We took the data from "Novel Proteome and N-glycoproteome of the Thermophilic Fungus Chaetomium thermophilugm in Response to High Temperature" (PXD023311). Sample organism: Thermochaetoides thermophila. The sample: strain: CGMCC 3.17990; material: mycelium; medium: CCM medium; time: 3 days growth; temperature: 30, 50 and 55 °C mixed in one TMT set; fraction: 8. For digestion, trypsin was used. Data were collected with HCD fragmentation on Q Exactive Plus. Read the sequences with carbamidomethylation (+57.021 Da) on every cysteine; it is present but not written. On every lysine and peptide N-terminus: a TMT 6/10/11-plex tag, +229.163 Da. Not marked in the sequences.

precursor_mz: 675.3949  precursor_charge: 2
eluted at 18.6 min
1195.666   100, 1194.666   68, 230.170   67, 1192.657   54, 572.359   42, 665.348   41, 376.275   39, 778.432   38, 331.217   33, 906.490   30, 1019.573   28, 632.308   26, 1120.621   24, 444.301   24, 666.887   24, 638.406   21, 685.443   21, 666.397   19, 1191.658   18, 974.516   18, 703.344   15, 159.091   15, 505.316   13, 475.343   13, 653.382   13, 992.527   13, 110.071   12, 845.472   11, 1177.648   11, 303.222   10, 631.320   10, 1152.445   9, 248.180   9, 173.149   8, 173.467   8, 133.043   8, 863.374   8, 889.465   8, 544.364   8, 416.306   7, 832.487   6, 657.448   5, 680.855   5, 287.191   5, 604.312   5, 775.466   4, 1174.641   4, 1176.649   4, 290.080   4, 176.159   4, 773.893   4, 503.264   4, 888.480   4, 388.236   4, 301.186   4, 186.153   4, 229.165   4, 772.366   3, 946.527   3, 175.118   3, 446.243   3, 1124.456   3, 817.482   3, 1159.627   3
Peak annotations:
| m/z | ion |
|---|---|
| 376.275 | y1 +K |
| 505.316 | y2 +E |
| 665.348 | y3 +C |
| 778.432 | y4 +L |
| 906.490 | y5 +Q |
| 1019.573 | y6 +L |
| 331.217 | b1 +T |
| 444.301 | b2 +L |
| 572.359 | b3 +Q |
| 685.443 | b4 +L |
| 845.472 | b5 +C |
| 974.516 | b6 +E |
| 888.480 | y5-H2O |
| 889.465 | y5-NH3 |
| 303.222 | a1 |
| 416.306 | a2 |
| 544.364 | a3 |
| 657.448 | a4 |
| 817.482 | a5 |
| 946.527 | a6 |
| 666.887 | precursor-NH3^2+ |
| 290.080 | int CE |
| 133.043 | imm(C(cam)) |
| 230.170 | whole tag |
ID: TLQLCEK - very high
Elemental formula: C53[13C]8H106N12[15N]2O17S | Calculated mass: 1348.7790 Da | Mass error: -2.8 ppm | Matched intensity: 47% | Cleavages seen: 6 of 6 | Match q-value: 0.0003 | Species: Chaetomium thermophilum | Precursor neutral mass: 1348.775 Da